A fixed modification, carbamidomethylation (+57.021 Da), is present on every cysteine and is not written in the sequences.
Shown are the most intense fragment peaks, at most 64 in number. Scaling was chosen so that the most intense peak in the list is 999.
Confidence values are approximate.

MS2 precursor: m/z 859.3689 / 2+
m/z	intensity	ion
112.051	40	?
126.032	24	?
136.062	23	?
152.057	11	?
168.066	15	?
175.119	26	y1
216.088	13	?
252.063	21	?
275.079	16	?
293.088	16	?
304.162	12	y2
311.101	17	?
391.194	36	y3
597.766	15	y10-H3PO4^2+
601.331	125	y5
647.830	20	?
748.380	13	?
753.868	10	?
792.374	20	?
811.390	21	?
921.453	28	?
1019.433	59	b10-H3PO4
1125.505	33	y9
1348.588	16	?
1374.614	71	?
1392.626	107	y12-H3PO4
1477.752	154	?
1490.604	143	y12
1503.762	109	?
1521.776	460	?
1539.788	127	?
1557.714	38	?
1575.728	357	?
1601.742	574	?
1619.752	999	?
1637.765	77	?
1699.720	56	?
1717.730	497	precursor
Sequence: GGIPTS[Phospho]SRNS[Phospho]PISER [favoured] / GGIPTS[Phospho]S[Phospho]RNSPISER [outside chance] / GGIPTSS[Phospho]RNS[Phospho]PISER [outside chance]
From protein: Membrane-associated guanylate kinase, WW and PDZ domain-containing protein 2-like (A0A913XPW5) | Species: Exaiptasia diaphana | Neutral mass: 1716.723 Da

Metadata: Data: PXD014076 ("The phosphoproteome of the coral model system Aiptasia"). This sample is of Exaiptasia diaphana origin. The sample: material: whole anemones; extract: TiO2 phosphopeptide enrichment after high pH fractionation. The proteins were cleaved with trypsin. Where isotope peaks gave a fragment's charge, it was converted to its singly charged m/z.